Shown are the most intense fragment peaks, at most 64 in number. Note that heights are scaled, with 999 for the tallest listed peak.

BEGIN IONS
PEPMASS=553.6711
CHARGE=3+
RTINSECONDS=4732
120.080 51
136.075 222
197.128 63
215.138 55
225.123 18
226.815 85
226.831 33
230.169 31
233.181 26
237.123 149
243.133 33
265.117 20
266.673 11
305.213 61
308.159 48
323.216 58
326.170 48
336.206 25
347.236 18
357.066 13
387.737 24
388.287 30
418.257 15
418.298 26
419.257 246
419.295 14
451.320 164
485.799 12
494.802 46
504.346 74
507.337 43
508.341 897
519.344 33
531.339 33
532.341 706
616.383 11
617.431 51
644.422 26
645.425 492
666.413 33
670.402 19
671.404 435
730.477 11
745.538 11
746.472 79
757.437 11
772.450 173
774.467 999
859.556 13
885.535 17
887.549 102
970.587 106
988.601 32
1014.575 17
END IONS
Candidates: {"(+304.21)-NLLEITYGK(+304.21)": "very high"}
Modified residues: a TMTpro tag on the N-terminus and a TMTpro tag on K9 | Molecular formula: C64[13C]14H129N13[15N]4O21 | Error: +0.9 ppm | Cleavages seen: 8 of 8 | Neutral mass: 1657.991 Da | Stretches of unproven order: none
Marked peaks: 136.075 [Y immonium]; 197.128 [internal IT-H2O]; 215.138 [internal IT]; 225.123 [internal LE-H2O]; 237.123 [internal TY-CO]; 243.133 [internal LE]; 265.117 [internal TY]; 305.213 [cleaved tag]; 336.206 [y3++]; 419.257 [b1+]; 451.320 [y1+]; 504.346 [a2+]; 508.341 [y2+]; 532.341 [b2+]; 617.431 [a3+]; 645.425 [b3+]; 671.404 [y3+]; 746.472 [a4+]; 757.437 [b4-NH3+]; 772.450 [y4+]; 774.467 [b4+]; 859.556 [a5+]; 885.535 [y5+]; 887.549 [b5+]; 970.587 [b6-H2O+]; 988.601 [b6+]; 1014.575 [y6+]

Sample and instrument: The digesting enzyme was trypsin. MS instrument: Orbitrap Fusion Lumos.